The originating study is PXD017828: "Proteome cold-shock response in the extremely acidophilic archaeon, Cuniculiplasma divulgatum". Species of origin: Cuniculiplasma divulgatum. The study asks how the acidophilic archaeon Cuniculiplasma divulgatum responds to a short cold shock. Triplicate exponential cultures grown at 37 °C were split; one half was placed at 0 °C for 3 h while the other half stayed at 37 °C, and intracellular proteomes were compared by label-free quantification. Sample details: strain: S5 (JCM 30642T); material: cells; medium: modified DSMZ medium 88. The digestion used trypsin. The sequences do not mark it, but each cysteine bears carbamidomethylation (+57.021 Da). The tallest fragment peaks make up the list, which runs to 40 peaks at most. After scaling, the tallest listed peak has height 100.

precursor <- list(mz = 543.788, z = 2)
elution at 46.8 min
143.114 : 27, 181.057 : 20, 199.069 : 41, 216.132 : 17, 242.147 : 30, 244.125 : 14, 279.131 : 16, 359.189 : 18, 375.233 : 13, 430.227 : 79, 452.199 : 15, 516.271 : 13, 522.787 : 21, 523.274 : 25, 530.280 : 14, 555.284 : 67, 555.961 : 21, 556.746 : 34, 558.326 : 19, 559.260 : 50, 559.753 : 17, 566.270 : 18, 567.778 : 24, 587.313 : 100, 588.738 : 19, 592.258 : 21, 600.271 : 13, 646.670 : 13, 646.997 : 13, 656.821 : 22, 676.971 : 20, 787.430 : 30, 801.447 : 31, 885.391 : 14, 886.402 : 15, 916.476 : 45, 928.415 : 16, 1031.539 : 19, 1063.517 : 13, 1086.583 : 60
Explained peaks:
587.313: y5
1086.583: p
916.476: y8
787.430: y7
375.233: y3
Rank 1: AVESLPDSIR
How sure: 90%
Intensity explained: 23% | Backbone bonds with an ion: 4 of 9 | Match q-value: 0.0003 | Species: Cuniculiplasma divulgatum